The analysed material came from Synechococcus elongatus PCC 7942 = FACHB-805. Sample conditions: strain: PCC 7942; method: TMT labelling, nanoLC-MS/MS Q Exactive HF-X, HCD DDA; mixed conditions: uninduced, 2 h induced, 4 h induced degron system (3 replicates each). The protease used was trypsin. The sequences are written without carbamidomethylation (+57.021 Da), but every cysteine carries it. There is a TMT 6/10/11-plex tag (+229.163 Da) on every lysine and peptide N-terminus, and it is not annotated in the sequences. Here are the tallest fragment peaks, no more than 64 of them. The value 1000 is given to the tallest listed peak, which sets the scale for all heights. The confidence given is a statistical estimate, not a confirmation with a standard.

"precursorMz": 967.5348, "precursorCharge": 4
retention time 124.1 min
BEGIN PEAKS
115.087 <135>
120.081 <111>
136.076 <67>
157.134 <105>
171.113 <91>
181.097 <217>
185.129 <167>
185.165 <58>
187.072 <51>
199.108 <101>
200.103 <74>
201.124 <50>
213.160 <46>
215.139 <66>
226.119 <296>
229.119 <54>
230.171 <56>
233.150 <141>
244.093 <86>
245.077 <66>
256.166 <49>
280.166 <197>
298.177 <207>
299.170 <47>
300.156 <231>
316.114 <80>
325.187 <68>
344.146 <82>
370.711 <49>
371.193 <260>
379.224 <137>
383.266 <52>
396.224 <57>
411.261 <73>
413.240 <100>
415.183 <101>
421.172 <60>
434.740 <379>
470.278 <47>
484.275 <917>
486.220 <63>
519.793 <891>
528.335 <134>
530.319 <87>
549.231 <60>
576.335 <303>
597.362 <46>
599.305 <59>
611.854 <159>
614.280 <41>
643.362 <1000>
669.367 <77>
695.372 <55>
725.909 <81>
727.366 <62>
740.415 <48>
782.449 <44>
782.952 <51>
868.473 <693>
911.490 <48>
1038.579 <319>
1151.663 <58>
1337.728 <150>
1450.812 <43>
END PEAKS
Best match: QGLDPQVALADLIAIADEVAQITTLTGFDQPTVIT
Confidence: probable
PTMs: only the fixed ones
Formula: C170[13C]4H285N40[15N]O57
Calculated monoisotopic mass: 3866.0768 Da
Error: +8.6 ppm
Backbone bonds with an ion: 10 of 34
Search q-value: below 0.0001
From protein: phosphoglucomutase (alpha-D-glucose-1,6-bisphosphate-dependent) (Synpcc7942_0156, Q31RY1)
Protein's organism: Synechococcus elongatus
Order not fixed by the main ion series: Q1-L3, V7-A8, A10-D11, I13-Q30, P31-V33, I34-T35
Interpreted peaks: 643.362 is b4, 868.473 is b6, 1038.579 is b8, 371.193 is internal ALAD, 300.156 is internal LAD, 298.177 is internal PTV, 280.166 is internal PTV-H2O, 1337.728 is b11, 233.150 is y2, 528.335 is b3, 120.081 is imm. F, 415.183 is internal ADEV, 413.240 is internal LADL, 530.319 is y5, 344.146 is internal DEV, 316.114 is internal ADE, 411.261 is internal PTVI, 325.187 is internal PQV, 215.139 is y2-H2O, 421.172 is internal TGFD, 1151.663 is b9, 396.224 is internal PQVA, 230.171 is tag ion, 256.166 is internal ALA, 740.415 is b5, 299.170 is internal QVA, 1450.812 is b12